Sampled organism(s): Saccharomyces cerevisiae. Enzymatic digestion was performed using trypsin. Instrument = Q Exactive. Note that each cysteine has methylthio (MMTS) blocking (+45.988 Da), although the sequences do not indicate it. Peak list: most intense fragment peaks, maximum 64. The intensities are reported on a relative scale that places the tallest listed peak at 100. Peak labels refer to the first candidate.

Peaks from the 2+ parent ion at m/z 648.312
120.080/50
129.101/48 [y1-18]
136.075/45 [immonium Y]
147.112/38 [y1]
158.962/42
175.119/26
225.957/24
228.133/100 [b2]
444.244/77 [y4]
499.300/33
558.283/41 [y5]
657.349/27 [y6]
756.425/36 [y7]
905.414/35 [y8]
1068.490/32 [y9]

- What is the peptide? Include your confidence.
  #1 LNYCVVNPAEK (confident, 99%)

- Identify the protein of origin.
  ATP-dependent rRNA helicase SPB4 (SPB4, P25808), residues 238 to 248.

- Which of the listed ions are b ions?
  b2.